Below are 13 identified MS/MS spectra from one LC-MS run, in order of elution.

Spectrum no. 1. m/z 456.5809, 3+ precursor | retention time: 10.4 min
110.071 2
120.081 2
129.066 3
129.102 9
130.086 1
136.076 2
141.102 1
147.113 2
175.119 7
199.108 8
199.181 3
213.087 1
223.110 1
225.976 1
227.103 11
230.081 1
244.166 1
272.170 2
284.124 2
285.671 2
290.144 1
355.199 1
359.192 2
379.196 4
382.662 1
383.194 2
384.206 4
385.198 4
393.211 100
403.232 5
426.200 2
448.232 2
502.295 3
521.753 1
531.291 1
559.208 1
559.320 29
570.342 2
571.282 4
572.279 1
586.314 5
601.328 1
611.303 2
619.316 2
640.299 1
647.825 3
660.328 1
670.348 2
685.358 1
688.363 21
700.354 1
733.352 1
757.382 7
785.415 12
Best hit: IIVATHNEESVR
Probability: 90%
Other candidates: none close
PTMs: none | Explained intensity: 7% | Measured neutral mass: 1366.721 Da
Fragment ions:
imm. H: 110.071
y1: 175.119
a2: 199.181
y9(2+): 521.753
y10(2+): 571.282
y5: 619.316
y6: 733.352
Probably mixed in: GAPEGVIDR (2+, m/z 457.24): b2 129.066, y3 403.232, y5 559.320, y6 688.363, y7 785.415

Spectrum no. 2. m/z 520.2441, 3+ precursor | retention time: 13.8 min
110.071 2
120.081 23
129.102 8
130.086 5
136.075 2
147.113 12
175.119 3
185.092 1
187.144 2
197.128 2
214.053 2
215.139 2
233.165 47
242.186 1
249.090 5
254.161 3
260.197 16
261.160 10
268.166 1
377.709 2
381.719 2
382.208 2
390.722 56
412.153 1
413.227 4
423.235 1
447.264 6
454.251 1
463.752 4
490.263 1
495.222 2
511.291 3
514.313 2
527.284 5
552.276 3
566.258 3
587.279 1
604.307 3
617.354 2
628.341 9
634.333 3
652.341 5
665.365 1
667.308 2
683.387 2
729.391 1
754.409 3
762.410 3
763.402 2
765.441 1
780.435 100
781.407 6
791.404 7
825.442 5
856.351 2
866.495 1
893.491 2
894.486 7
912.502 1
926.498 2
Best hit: ELHSMEEVNTVDR
Probability: 90%
Other candidates: none close
PTMs: none | Explained intensity: 3% | Measured neutral mass: 1557.710 Da
Fragment ions:
imm. H: 110.071
y1: 175.119
a2: 215.139
y4: 490.263
y5-17: 587.279
y5: 604.307
b7: 856.351
Probably mixed in: FLPRPPGEK (2+, m/z 520.80): y1 147.113, b2 261.160, b4 514.313, y5 527.284, y6 683.387, b7 765.441, y7 780.435, b8 894.486

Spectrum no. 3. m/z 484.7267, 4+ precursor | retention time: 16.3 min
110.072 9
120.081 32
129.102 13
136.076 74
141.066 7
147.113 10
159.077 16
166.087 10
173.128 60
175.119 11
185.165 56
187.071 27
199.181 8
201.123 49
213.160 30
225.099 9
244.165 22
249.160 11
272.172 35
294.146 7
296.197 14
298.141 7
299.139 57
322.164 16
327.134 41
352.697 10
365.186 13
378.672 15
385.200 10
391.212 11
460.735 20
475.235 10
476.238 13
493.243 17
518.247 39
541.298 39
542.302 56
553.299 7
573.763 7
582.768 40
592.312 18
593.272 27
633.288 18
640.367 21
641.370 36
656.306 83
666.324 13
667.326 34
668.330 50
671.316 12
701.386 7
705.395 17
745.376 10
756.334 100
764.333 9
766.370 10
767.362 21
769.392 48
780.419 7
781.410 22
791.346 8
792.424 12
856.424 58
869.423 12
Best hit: LSHEGFTEDSEFREPR
Probability: 99%
Other candidates: none close
PTMs: none | Explained intensity: 22% | Measured neutral mass: 1934.878 Da
Fragment ions:
imm. H: 110.072
imm. F: 120.081
a2: 173.128
y1: 175.119
b2: 201.123
y2: 272.172
y5(2+): 352.697
y7(2+): 460.735
y8(2+): 518.247
y9-18(2+): 573.763
y9(2+): 582.768
y10(2+): 633.288
b6: 671.316
y13-17(2+): 791.346

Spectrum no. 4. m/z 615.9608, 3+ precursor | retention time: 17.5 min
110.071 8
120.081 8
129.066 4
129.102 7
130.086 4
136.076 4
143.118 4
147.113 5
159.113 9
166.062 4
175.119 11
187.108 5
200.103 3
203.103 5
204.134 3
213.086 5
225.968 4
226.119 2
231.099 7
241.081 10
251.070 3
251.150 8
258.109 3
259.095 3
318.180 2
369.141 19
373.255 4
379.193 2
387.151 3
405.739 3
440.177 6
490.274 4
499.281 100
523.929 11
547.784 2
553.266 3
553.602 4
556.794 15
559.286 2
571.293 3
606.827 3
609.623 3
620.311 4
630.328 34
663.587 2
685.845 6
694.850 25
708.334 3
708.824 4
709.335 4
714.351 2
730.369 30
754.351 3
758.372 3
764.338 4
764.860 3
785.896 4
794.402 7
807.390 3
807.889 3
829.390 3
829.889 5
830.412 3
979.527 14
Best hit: EEQAEFDPQTVRPGSR
Probability: 90%
Other candidates: none close
PTMs: none | Explained intensity: 62% | Measured neutral mass: 1844.861 Da
Fragment ions:
imm. F: 120.081
y1: 175.119
y4-17(2+): 200.103
internal DP: 213.086
internal PQ: 226.119
a2: 231.099
b2-18: 241.081
internal EQ: 258.109
b2: 259.095
b3-18: 369.141
b3: 387.151
b4-18: 440.177
y9-18(2+): 490.274
y9(2+): 499.281
y10-18(2+): 547.784
y10(2+): 556.794
y11(2+): 630.328
y12-18(2+): 685.845
y12(2+): 694.850
y13(2+): 730.369
y14(2+): 794.402

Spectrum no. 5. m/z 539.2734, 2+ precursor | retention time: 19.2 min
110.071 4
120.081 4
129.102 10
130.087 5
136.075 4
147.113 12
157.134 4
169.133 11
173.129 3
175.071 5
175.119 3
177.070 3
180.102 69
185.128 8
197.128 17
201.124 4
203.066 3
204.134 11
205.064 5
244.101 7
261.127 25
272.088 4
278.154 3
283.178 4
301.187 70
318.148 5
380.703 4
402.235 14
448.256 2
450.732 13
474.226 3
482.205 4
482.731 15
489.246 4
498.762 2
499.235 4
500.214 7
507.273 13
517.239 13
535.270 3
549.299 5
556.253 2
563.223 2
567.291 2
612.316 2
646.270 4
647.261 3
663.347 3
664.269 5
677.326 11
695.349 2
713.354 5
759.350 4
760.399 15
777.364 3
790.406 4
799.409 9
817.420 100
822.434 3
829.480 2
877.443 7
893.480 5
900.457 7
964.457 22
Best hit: IM(ox)GPNFTPGK
Probability: 99%
Other candidates: none close
PTMs: oxidation on M2 | Explained intensity: 63% | Measured neutral mass: 1076.532 Da
Fragment ions:
imm. F: 120.081
y1-18: 129.102
y1-17: 130.087
y1: 147.113
internal M(ox)G-28: 177.070
b2-64: 197.128
y2: 204.134
internal M(ox)G: 205.064
b2: 261.127
y3-18: 283.178
y3: 301.187
b3: 318.148
y7(2+): 380.703
y4: 402.235
y9-64(2+): 450.732
y9(2+): 482.731
parent-64(2+): 507.273
y5: 549.299
b6-64: 612.316
y6: 663.347
b7-18: 759.350
y7: 760.399
b7: 777.364
y8-18: 799.409
y8: 817.420
y9-64: 900.457
y9: 964.457

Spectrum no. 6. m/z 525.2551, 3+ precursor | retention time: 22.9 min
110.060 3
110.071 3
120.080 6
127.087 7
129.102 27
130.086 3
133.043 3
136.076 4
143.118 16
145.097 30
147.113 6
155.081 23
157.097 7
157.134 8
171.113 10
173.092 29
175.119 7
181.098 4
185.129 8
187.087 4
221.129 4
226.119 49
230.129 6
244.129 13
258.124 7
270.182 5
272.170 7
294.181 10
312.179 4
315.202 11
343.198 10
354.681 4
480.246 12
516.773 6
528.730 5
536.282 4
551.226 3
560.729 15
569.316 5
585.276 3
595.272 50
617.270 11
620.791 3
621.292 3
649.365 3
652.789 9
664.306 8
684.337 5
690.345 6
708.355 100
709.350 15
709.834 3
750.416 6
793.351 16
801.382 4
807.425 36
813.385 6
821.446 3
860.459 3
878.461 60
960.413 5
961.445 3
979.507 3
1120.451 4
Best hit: GVIALC(cam)M(ox)EDGSIHR
Probability: 90%
Other candidates: none close
PTMs: carbamidomethylation on C6 and oxidation on M7 | Explained intensity: 17% | Protein: Succinate dehydrogenase [ubiquinone] flavoprotein subunit, mitochondrial (sdha, A0A8D3BMB4) | Measured neutral mass: 1572.743 Da
Fragment ions:
imm. H: 110.071
a2: 129.102
imm. C(cam): 133.043
b2: 157.097
y1: 175.119
b3: 270.182
y2: 312.179
y9-64(2+): 528.730
y9(2+): 560.729
y5: 569.316
y10-64(2+): 585.276
y10(2+): 617.270
y11-64(2+): 620.791
y11-64(2+) 13C: 621.292
y11(2+): 652.789
y6: 684.337
y7: 813.385
y8: 960.413
y9: 1120.451

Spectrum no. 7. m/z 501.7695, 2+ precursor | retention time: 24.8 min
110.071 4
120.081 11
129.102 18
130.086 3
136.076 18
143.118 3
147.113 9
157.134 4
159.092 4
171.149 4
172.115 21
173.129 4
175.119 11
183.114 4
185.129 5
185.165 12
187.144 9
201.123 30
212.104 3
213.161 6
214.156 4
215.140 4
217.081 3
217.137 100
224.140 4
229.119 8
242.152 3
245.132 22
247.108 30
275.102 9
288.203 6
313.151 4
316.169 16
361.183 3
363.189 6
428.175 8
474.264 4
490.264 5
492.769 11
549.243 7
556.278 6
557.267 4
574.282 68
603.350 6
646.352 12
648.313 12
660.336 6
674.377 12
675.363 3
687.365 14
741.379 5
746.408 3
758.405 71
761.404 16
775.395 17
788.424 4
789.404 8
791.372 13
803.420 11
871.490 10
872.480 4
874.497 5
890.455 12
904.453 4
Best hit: QLIVEMNR
Probability: 90%
Other candidates: none close
PTMs: none | Explained intensity: 10% | Measured neutral mass: 1001.524 Da
Fragment ions:
y1: 175.119
a2: 214.156
b2-18: 224.140
b2: 242.152
parent-18(2+): 492.769
y4: 549.243
y5: 648.313
y6: 761.404
y7: 874.497

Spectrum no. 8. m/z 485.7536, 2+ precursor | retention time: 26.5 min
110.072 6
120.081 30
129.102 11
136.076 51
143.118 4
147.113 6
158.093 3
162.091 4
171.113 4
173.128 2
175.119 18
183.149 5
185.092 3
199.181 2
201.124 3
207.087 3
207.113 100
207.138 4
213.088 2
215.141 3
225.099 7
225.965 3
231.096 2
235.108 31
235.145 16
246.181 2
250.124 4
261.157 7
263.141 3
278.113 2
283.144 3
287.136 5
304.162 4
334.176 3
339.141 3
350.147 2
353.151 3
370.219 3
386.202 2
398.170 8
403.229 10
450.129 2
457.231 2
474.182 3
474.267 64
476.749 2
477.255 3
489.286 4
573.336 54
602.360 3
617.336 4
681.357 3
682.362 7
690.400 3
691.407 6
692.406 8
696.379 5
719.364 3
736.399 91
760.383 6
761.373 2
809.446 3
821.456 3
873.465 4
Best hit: SFYVAVER
Probability: 99%
Other candidates: none close
PTMs: none | Explained intensity: 75% | Protein: Guanine nucleotide exchange factor MSS4 (F2P81_012828, A0A6A4ST45) | Measured neutral mass: 969.493 Da
Fragment ions:
imm. F: 120.081
imm. Y: 136.076
internal VA-28: 143.118
y1-17: 158.093
internal VA: 171.113
y1: 175.119
a2: 207.113
b2: 235.108
internal YV-28: 235.145
internal YV: 263.141
y2-17: 287.136
y2: 304.162
internal YVA: 334.176
y3-17: 386.202
b3: 398.170
y3: 403.229
y4: 474.267
parent-18(2+): 476.749
parent-18(2+) 13C: 477.255
y5: 573.336
y6: 736.399

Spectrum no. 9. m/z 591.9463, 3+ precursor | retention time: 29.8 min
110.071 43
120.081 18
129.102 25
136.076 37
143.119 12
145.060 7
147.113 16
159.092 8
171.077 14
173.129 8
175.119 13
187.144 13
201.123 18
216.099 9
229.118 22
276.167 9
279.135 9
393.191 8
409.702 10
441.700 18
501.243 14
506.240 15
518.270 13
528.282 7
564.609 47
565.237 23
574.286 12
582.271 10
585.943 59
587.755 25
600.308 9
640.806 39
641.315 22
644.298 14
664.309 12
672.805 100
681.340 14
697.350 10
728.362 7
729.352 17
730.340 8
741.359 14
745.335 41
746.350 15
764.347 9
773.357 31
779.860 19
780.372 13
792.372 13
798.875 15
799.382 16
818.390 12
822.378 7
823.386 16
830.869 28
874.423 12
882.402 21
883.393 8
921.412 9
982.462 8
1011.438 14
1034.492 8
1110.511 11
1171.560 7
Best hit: IDSTWHLEQVGDAM(ox)R
Probability: 99%
Other candidates: none close
PTMs: oxidation on M14 | Explained intensity: 35% | Measured neutral mass: 1772.817 Da
Fragment ions:
imm. H: 110.071
imm. W: 159.092
y1: 175.119
a2: 201.123
b2: 229.118
y3: 393.191
y5-64: 501.243
y5: 565.237
parent-18(3+): 585.943
y6-64: 600.308
y6: 664.309
y13-64(2+): 741.359
y13-18(2+): 764.347
y13(2+): 773.357
y7: 792.372
y14-64(2+): 798.875
y14-64(2+) 13C: 799.382
y14(2+): 830.869
y8: 921.412
b8: 982.462
y9: 1034.492
b9: 1110.511
y10: 1171.560

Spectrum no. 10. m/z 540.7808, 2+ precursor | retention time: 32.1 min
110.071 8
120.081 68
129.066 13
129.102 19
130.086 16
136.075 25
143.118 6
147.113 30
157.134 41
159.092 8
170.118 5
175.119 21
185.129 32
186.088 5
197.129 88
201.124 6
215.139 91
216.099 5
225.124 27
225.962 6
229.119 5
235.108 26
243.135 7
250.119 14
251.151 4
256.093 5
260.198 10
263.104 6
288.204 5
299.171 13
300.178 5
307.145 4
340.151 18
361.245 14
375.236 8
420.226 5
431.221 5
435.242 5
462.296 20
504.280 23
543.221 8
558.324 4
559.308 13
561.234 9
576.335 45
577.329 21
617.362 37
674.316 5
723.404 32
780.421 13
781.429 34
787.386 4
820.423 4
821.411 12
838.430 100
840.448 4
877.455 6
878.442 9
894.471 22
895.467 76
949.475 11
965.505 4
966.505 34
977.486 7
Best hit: EIDFNTTIK
Probability: 99%
Other candidates: none close
PTMs: none | Explained intensity: 47% | Measured neutral mass: 1079.547 Da
Fragment ions:
imm. F: 120.081
y1-18: 129.102
y1-17: 130.086
y1: 147.113
internal ID-28: 201.124
a2: 215.139
internal NT: 216.099
b2-18: 225.124
internal ID: 229.119
internal DF-28: 235.108
b2: 243.135
y2: 260.198
internal DF: 263.104
b3-18: 340.151
y3: 361.245
y4: 462.296
y5-18: 558.324
y5-17: 559.308
y5: 576.335
y6: 723.404
y7-18: 820.423
y7-17: 821.411
y7: 838.430
Probably mixed in: LANYLETVR (2+, m/z 539.80): y1 175.119, b2 185.129, b3 299.171, y3 375.236, y4 504.280, y5 617.362, y6 780.421, y7 894.471, y8 965.505

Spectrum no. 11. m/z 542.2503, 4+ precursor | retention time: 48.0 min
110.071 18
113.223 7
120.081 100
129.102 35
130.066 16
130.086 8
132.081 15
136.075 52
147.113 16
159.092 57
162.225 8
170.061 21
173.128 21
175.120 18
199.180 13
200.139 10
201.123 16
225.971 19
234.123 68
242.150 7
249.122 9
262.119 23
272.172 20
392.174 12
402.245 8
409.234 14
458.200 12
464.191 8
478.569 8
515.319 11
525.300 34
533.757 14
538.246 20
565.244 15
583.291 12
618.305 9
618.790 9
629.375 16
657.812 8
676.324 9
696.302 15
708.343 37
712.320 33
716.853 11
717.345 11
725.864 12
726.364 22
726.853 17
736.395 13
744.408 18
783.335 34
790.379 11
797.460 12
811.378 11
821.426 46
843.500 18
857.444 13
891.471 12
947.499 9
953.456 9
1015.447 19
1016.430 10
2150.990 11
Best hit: WGAVDWHTVVTMSGDDHPR
Probability: 90%
Other candidates: none close
PTMs: none | Explained intensity: 19% | Measured neutral mass: 2164.972 Da
Fragment ions:
imm. H: 110.071
imm. W: 159.092
y1: 175.120
y2: 272.172
y7(2+): 392.174
y3: 409.234
y12(2+): 657.812
y6: 696.302
y13-18(2+): 717.345
b13-18(2+): 726.853
y7: 783.335

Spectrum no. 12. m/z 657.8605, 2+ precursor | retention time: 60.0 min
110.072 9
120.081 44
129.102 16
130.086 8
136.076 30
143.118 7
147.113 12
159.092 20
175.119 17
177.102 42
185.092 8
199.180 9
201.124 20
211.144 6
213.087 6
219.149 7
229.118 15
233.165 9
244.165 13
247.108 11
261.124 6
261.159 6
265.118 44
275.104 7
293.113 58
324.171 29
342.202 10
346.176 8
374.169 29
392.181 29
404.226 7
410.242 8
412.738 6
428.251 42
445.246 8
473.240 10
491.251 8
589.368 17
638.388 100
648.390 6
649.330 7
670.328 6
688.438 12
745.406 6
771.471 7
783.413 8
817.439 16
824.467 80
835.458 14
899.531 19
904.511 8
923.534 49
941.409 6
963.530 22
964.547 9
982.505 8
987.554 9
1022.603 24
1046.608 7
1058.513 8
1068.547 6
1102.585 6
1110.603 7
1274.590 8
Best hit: EYVVWPLPSPK
Probability: 99%
Other candidates: none close
PTMs: none | Explained intensity: 56% | Measured neutral mass: 1313.706 Da
Fragment ions:
y1-18: 129.102
y1-17: 130.086
imm. Y: 136.076
y1: 147.113
imm. W: 159.092
internal PS: 185.092
internal PL: 211.144
y2: 244.165
a2: 265.118
b2-18: 275.104
b2: 293.113
b3-18: 374.169
b3: 392.181
y7-17(2+): 404.226
y4-18: 410.242
y7(2+): 412.738
y4: 428.251
b4-18: 473.240
b4: 491.251
y6: 638.388
y7: 824.467
y8: 923.534
y9: 1022.603

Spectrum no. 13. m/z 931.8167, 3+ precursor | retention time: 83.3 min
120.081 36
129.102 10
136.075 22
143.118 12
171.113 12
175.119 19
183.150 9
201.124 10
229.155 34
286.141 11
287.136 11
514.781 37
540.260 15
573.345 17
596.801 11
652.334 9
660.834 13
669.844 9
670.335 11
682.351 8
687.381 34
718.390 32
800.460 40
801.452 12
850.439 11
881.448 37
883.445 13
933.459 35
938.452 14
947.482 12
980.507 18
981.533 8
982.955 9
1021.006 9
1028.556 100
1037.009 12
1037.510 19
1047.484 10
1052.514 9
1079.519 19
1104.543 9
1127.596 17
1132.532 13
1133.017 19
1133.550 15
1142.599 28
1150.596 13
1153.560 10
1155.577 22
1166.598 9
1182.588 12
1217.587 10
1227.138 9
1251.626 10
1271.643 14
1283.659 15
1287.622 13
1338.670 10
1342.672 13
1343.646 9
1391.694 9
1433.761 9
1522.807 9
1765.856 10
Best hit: LGDPAEFAHLVTSLAENPMINGEVIR
Probability: 98%
Other candidates: none close
PTMs: none | Explained intensity: 46% | Measured neutral mass: 2792.428 Da
Fragment ions:
imm. F: 120.081
a2: 143.118
b2: 171.113
y1: 175.119
internal VT: 201.124
b3: 286.141
y9(2+): 514.781
y5: 573.345
b13-18(2+): 660.834
b13(2+): 669.844
y6: 687.381
y7: 800.460
b17(2+): 883.445
b9: 938.452
y9: 1028.556
y10: 1142.599
b11: 1150.596
b12: 1251.626
y11: 1271.643
b13: 1338.670
y12: 1342.672
b14-18: 1433.761
b15: 1522.807
b17: 1765.856
Probably mixed in: YFAGNLASGGAAGATSLC(cam)FVYPLDFAR (3+, m/z 932.79): y6 718.390, y7 881.448, y9 1127.596, y10 1287.622

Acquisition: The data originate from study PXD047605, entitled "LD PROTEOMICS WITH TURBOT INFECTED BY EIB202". The biological source of the sample is Scophthalmus maximus. Turbot were injected intraperitoneally with PBS, live Edwardsiella piscicida EIB202, or inactivated EIB202 to test how immune stimulation changes the liver lipid droplet proteome. Liver lipid droplets were isolated 48 hours after injection and analysed by label-free quantitative proteomics. Recorded for this sample: material: liver lipid droplets; time: 48 hours post-injection; treatment: PBS injection (control). Proteolysis: trypsin. Acquisition details: instrument Q Exactive HF, fragmentation HCD.